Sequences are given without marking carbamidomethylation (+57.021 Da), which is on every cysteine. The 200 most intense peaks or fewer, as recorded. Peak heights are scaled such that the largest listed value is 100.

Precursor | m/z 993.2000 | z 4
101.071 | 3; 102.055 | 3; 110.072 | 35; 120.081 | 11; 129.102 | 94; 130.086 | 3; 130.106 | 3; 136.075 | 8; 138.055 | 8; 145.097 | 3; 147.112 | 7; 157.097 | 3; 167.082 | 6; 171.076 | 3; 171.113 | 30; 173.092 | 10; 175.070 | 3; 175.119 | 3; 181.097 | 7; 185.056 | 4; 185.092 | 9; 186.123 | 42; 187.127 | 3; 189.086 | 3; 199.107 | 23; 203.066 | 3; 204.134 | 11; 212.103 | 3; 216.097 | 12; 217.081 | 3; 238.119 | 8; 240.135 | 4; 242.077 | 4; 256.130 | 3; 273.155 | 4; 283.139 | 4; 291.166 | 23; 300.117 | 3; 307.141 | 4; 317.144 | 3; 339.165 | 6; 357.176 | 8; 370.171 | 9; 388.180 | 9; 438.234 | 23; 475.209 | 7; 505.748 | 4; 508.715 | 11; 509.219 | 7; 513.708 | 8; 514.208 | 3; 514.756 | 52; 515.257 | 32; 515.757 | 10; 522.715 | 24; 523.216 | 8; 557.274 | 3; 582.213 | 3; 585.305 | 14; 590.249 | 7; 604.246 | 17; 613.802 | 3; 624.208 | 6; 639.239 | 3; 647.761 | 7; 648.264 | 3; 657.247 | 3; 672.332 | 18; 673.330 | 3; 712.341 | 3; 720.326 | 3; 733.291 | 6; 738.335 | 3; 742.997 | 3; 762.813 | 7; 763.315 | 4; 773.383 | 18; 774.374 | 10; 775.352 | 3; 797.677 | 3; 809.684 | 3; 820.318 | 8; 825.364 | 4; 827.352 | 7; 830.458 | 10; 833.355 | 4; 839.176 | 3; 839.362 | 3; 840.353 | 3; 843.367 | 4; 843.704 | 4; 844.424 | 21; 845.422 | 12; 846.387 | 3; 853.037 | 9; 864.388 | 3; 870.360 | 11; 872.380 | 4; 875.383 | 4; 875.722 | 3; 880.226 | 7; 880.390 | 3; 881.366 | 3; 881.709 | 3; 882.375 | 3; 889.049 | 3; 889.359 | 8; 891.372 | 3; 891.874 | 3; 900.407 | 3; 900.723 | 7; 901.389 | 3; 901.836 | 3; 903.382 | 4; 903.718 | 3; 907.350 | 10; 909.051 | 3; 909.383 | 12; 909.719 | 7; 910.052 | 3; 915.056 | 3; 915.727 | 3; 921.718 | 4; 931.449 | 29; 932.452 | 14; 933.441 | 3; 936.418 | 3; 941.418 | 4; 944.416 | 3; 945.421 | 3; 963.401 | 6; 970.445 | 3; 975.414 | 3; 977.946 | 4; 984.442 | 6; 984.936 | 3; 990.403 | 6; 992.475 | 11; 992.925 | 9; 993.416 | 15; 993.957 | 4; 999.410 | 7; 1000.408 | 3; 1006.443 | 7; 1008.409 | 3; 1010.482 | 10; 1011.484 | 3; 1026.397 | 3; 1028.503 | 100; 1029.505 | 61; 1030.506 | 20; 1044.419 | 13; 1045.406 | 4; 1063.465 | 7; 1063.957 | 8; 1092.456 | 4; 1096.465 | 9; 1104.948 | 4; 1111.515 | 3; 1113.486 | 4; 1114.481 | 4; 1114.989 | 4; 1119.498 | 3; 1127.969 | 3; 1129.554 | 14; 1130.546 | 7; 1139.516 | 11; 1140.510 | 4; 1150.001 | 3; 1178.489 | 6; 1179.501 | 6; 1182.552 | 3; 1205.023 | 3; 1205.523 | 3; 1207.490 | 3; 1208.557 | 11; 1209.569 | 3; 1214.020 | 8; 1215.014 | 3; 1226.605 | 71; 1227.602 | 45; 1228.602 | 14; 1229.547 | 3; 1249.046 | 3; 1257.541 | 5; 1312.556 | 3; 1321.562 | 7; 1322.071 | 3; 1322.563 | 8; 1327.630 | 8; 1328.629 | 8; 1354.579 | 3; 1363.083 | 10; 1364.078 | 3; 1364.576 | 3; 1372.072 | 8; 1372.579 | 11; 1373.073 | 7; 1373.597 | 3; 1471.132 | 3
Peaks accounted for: 147.112 = y1; 204.134 = y2; 291.166 = y3; 438.234 = y4; 585.305 = y5; 672.332 = y6; 773.383 = y7; 844.424 = y8; 931.449 = y9; 1028.503 = y10; 514.756 = y10(2+); 1129.554 = y11; 1226.605 = y12; 613.802 = y12(2+); 1327.630 = y13; 203.066 = b2; 388.180 = b4; 475.209 = b5; 604.246 = b6; 733.291 = b7; 820.318 = b8; 907.350 = b9; 1044.419 = b10; 522.715 = b10(2+); 1207.490 = b11; 647.761 = b12(2+); 762.813 = b14(2+); 891.372 = b16(2+); 999.410 = b18(2+); 1063.465 = b19(2+); 742.997 = b20(3+); 1214.020 = b22(2+); 809.684 = b22(3+); 1257.541 = b23(2+); 1321.562 = b24(2+); 881.366 = b24(3+); 1372.072 = b25(2+); 915.056 = b25(3+); 1471.132 = b27(2+); 129.102 = y1-H2O; 130.086 = y1-NH3; 186.123 = y2-H2O; 273.155 = y3-H2O; 1010.482 = y10-H2O; 505.748 = y10-H2O(2+); 185.056 = b2-H2O; 242.077 = b3-H2O; 370.171 = b4-H2O; 889.359 = b9-H2O; 1026.397 = b10-H2O; 513.708 = b10-H2O(2+); 639.239 = b12-NH3(2+); 990.403 = b18-H2O(2+); 1205.023 = b22-H2O(2+); 1249.046 = b23-NH3(2+); 1312.556 = b24-H2O(2+); 1363.083 = b25-H2O(2+); 175.070 = a2; 145.097 = internal TA-CO; 157.097 = internal PS-CO; 167.082 = internal PS-H2O; 171.076 = internal ST-H2O; 171.113 = internal TP-CO; 173.092 = internal TA; 181.097 = internal TP-H2O; 185.092 = internal PS; 189.086 = internal ST; 199.107 = internal TP; 216.097 = internal SQ; 217.081 = internal SE; 238.119 = internal PSA-H2O; 256.130 = internal PSA; 317.144 = internal SQT; 357.176 = internal TPSA; 101.071 = immonium Q; 102.055 = immonium E; 110.072 = immonium H; 120.081 = immonium F; 136.075 = immonium Y; 130.106 = y1-H2O M+1; 187.127 = y2-H2O M+1; 514.208 = b10-H2O(2+) M+1; 515.257 = y10(2+) M+1; 515.757 = y10(2+) M+2; 523.216 = b10(2+) M+1; 648.264 = b12(2+) M+1; 673.330 = y6 M+1; 763.315 = b14(2+) M+1; 845.422 = y8 M+1; 891.874 = b16(2+) M+1; 932.452 = y9 M+1; 1011.484 = y10-H2O M+1; 1029.505 = y10 M+1; 1030.506 = y10 M+2; 1063.957 = b19(2+) M+1; 1205.523 = b22-H2O(2+) M+1; 1227.602 = y12 M+1; 1228.602 = y12 M+2; 1322.071 = b24(2+) M+1; 1322.563 = b24(2+) M+2; 1328.629 = y13 M+1; 1372.579 = b25(2+) M+1; 1373.073 = b25(2+) M+2
Match: DSGKSEESSHYSTEKESEKTAESQTPTPSATSFFSGK selected as M+1, probability 0.90
Mods: none; Molecular formula: C166H254N44O69; Monoisotopic mass: 3967.7719 Da; Backbone bonds with an ion: 30 of 36; Taxon: Homo sapiens; Order taken from the database: D1-S2, G3-K4, T13-E14, K15-E16, S17-E18, A21-E22

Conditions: Source organism: Homo sapiens. Proteins were cut into peptides with trypsin. Fragmentation method: HCD.